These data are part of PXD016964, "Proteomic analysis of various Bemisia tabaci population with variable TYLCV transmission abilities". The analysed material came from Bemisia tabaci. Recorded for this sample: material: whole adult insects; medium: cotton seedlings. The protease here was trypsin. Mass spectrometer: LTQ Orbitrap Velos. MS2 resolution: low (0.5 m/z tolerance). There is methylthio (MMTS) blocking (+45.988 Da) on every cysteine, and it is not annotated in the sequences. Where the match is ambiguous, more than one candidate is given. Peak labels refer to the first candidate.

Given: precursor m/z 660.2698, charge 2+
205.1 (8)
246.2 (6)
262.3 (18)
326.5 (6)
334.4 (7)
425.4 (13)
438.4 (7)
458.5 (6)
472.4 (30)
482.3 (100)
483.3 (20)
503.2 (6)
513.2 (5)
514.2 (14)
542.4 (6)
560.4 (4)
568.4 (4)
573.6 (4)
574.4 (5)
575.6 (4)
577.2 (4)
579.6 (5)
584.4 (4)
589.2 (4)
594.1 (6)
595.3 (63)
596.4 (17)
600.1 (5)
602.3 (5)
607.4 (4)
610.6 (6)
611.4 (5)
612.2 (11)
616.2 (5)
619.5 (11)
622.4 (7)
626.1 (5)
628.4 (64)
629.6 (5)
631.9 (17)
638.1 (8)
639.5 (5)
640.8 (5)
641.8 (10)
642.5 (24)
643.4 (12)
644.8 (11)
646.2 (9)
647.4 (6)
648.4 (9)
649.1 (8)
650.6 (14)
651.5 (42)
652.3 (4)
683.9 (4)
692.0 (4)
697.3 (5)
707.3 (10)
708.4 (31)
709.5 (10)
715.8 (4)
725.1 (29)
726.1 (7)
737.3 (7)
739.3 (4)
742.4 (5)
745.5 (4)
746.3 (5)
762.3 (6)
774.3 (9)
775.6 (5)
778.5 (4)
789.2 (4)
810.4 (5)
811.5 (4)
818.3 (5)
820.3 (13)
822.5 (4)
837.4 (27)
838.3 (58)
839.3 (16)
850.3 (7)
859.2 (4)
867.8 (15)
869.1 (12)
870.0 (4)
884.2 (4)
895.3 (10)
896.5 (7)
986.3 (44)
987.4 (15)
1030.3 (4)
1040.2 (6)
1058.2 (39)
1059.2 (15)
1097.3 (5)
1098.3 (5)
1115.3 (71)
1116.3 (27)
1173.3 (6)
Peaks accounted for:
205.1: b2+
262.3: y2+
425.4: y3+
482.3: y4+
483.3: y4+ M+1
577.2: y5-H2O+
594.1: b5-H2O+
595.3: y5+
596.4: y5+ M+1
612.2: b5+
631.9: y10++
651.5: p-H2O++
707.3: b6-H2O+
708.4: y6+
709.5: y6+ M+1
725.1: b6+
726.1: b6+ M+1
820.3: b7-H2O+
837.4: y7+
838.3: b7+
839.3: b7+ M+1
895.3: b8+
896.5: b8+ M+1
986.3: y8+
987.4: y8+ M+1
1058.2: b9+
1059.2: b9+ M+1
1115.3: y9+
1116.3: y9+ M+1
1173.3: b10+
Rank 1: GM(ox)ECEILGYDK
How sure: firm, 99%
Mods: oxidation on M2 | Calculated mass: 1318.5243 Da | Intensity explained: 59% | Backbone bonds with an ion: 10 of 10 | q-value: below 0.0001 | Protein's organism: Bemisia tabaci | Order not shown by the fragments: none